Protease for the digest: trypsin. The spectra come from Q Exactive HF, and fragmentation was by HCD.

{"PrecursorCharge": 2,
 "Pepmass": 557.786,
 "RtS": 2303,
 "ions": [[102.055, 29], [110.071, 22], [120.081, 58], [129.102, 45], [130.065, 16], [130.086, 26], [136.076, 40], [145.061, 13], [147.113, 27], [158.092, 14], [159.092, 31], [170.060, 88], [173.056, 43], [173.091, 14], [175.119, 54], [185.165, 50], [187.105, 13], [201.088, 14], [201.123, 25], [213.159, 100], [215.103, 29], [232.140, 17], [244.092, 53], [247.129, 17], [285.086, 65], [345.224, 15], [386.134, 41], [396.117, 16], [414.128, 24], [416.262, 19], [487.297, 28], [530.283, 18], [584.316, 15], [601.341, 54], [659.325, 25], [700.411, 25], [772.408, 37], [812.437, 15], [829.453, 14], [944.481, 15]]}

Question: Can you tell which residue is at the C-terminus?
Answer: R = arginine.

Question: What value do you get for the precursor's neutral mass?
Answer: 1113.557 Da, the result of (m/z minus 1.00728) times 2.

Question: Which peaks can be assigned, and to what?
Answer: 175.119 = y1 +R | 530.283 = y4 +HFA | 659.325 = y5 +E | 772.408 = y6 +I | 173.056 = b1 +[+43.0058]-E | 244.092 = b2 +A | 158.092 = y1-NH3 | 145.061 = a1 | 102.055 = imm E | 110.071 = imm H | 120.081 = imm F

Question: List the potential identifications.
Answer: [+43.0058]-EAVIEHFAR [0.85]; alternatively something unlisted [0.15]

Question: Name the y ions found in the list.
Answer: y1, y4, y5 and y6.